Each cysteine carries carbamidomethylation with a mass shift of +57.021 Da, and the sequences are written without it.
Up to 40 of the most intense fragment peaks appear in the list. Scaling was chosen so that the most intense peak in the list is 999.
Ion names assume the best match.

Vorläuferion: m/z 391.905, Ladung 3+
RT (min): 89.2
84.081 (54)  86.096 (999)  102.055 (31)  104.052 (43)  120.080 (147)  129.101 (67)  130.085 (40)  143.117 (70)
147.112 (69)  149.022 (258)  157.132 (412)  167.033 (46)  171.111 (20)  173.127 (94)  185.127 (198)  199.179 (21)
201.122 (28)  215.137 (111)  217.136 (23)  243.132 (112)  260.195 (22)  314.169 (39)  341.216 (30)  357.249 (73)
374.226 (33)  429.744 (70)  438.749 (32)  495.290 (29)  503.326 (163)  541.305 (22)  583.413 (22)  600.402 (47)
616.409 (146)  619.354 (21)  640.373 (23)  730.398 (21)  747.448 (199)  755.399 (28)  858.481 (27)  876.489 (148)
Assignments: {"y1": 147.112, "y2": 260.195, "y4": 503.326, "y5": 616.409, "y6": 747.448, "y6++": 374.226, "y7": 876.489, "y7++": 438.749, "y8++": 495.290, "b2": 185.127, "y1-H2O": 129.101, "y1-NH3": 130.085, "y7-H2O": 858.481, "y7-H2O++": 429.744, "a2": 157.132, "int IS-CO": 173.127, "int IS": 201.122, "int LE-CO": 215.137, "int LE": 243.132, "int ALE": 314.169, "imm K-NH3": 84.081, "imm L/I": 86.096, "imm E": 102.055, "imm M": 104.052}
Rank 1: LALEMISRLK - high
Mods: none; Monoisotopic mass: 1172.6951 Da; Explained intensity: 78%; Bond coverage: 7 of 9; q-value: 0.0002; Neutral mass: 1172.693 Da; Order not shown by the fragments: L1-A2, S7-R8

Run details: Proteolysis was carried out with trypsin. Fragmentation: HCD; instrument: Q Exactive Plus.